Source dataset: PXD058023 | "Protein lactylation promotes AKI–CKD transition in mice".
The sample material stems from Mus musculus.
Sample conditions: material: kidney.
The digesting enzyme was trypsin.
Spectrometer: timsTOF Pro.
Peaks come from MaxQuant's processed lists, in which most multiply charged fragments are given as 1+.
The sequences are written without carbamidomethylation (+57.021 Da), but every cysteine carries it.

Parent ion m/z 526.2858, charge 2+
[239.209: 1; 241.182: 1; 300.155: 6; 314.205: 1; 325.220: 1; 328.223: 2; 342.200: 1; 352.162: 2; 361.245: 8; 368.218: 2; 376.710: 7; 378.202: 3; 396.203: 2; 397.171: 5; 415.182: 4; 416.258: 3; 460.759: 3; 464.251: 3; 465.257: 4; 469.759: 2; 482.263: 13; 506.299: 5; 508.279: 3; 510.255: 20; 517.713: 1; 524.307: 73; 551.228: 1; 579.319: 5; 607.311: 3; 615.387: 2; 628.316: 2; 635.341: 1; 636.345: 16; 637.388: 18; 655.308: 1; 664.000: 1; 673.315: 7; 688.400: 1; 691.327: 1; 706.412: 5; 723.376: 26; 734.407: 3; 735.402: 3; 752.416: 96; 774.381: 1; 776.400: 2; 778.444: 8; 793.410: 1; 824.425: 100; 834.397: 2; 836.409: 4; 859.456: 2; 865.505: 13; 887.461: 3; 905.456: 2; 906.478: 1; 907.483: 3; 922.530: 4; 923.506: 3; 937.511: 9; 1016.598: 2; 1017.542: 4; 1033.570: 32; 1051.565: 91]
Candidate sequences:
* EGLDIYK[hydroxyisobutyryl]K: 0.90
Modified residues: hydroxyisobutyrylation on K7
Monoisotopic mass: 1050.5597 Da
Precursor error: -2.5 ppm
Protein: Phosphatidylinositol-binding clathrin assembly protein (Picalm, Q7M6Y3)
Position in protein: 232-239
Organism: Mus musculus
Marked peaks:
- 300.155: b3
- 342.200: int(LDI)
- 361.245: y2
- 376.710: y5^2
- 378.202: int(YK[hydroxyisobutyryl])
- 397.171: b4-H2O
- 415.182: b4
- 506.299: y3-H2O
- 510.255: b5-H2O
- 524.307: y3
- 637.388: y4
- 673.315: b6-H2O
- 691.327: b6
- 734.407: y5-H2O
- 735.402: y5-NH3
- 752.416: y5
- 865.505: y6
- 887.461: b7-H2O
- 905.456: b7
- 922.530: y7
- 1051.565: parent